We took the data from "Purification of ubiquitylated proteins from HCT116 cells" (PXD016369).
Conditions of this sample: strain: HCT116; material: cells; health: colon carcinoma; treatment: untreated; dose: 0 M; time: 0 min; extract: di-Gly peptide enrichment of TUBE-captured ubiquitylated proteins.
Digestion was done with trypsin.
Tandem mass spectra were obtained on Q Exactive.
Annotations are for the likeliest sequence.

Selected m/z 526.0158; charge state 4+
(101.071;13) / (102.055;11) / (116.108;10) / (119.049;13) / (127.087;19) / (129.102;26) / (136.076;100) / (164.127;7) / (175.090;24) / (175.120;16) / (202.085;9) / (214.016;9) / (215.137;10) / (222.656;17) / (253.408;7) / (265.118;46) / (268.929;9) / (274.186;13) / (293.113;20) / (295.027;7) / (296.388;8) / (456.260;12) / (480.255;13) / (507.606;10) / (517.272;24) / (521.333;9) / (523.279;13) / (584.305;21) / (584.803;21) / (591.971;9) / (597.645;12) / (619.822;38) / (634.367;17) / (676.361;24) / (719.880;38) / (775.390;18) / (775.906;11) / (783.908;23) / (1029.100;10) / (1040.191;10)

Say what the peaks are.
136.076 [Y immonium], 265.118 [a2], 619.822 [y10^2], 719.880 [y12^2], 676.361 [y11^2], 783.908 [y13^2], 584.803 [y9^2 M+1], 584.305 [y9^2], 293.113 [b2], 775.390 [y13-NH3^2], 222.656 [y3^2], 175.120 [y1], 101.071 [Q immonium], 480.255 [y12^3], 102.055 [E immonium]

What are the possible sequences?
YEELQSLAGK(gg)HGDDLRR, confident

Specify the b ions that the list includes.
b2.

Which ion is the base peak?
The ion observed at m/z 136.076 is Y immonium. It represents the immonium ion of tyrosine.

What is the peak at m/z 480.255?
The m/z 480.255 peak is y12^3, meaning the last 12 residues (SLAGKHGDDLRR), charge 3+.

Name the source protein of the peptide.
Keratin, type II cytoskeletal 8 (KRT8, P05787), residues 286 to 302.